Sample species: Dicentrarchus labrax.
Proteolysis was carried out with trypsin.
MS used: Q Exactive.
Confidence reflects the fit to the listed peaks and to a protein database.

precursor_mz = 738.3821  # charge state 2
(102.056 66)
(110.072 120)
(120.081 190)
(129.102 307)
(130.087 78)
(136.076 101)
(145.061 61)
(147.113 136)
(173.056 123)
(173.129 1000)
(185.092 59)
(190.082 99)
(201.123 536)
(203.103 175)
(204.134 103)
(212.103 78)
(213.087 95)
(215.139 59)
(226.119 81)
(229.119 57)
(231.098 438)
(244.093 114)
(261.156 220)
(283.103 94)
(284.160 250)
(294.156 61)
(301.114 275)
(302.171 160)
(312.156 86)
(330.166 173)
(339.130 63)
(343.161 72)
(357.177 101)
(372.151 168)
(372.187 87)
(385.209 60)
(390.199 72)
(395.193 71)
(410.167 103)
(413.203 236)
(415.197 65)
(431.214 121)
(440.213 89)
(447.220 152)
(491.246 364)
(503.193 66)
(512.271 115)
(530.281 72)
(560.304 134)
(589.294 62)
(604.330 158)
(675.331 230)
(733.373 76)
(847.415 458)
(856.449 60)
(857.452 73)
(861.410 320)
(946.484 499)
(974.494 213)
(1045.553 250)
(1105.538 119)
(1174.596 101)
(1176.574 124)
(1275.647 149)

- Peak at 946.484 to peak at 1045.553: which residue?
  Gap 99.069: valine (V), residue mass 99.068.

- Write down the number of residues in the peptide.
  Length: 13 residues.

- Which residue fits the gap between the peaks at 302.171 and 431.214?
  With a residue mass of 129.043, glutamate (E) matches the gap of 129.043.

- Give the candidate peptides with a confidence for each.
  SLTEVVNELTENK
ID confidence: 0.99

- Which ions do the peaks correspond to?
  {"102.056": "Imm-E", "129.102": "y1-H2O", "130.087": "y1-NH3", "147.113": "y1", "173.129": "a2", "201.123": "b2", "203.103": "internal-TE-CO", "213.087": "internal-TE-H2O", "215.139": "internal-LT", "229.119": "internal-EV", "231.098": "internal-TE", "244.093": "internal-NE", "261.156": "y2", "284.160": "b3-H2O", "302.171": "b3", "312.156": "internal-TEV-H2O", "330.166": "internal-TEV", "343.161": "internal-VNE", "357.177": "internal-NEL", "372.187": "y3-H2O", "390.199": "y3", "413.203": "b4-H2O", "431.214": "b4", "491.246": "y4", "512.271": "b5-H2O", "530.281": "b5", "604.330": "y5", "733.373": "y6", "847.415": "y7", "946.484": "y8", "1045.553": "y9", "1174.596": "y10", "1275.647": "y11"}
Probably co-isolated: DGQAMLWDLNEGK (2+, m/z 738.84): b2 173.056, y2 204.134, b3 301.114, b4 372.151, y4 447.220, b5 503.193, y5 560.304, y6 675.331, y7 861.410, y8 974.494, y9 1105.538, y10 1176.574